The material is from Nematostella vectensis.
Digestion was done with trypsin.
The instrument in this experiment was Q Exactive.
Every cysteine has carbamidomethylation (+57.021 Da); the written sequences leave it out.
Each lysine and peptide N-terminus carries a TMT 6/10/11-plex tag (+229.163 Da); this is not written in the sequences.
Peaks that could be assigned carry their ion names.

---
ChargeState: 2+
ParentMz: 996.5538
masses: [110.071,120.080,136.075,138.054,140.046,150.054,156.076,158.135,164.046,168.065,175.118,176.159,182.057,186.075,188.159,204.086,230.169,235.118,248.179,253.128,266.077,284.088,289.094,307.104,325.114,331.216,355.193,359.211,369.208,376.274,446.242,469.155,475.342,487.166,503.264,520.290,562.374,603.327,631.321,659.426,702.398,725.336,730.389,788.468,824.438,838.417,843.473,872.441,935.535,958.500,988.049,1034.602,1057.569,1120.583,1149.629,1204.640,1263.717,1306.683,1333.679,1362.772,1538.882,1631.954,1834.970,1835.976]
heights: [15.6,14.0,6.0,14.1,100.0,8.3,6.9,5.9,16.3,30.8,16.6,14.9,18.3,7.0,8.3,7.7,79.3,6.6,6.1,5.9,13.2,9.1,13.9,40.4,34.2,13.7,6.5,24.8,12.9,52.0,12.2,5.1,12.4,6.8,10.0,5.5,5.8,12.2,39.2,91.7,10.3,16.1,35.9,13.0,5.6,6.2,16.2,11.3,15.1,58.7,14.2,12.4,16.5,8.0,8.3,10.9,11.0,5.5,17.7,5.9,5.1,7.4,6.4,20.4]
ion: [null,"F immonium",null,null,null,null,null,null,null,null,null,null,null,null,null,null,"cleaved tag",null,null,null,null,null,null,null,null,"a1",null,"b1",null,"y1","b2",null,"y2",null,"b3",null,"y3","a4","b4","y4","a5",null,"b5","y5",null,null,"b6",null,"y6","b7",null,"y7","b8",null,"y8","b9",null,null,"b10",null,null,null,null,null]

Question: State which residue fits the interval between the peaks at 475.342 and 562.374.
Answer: The step is 87.032; serine (S) has residue mass 87.032 and matches it.

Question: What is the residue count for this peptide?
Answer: The peptide is 14 residues long.

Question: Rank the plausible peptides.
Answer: ESGQVIDVFEPSVK
Estimated confidence: almost certain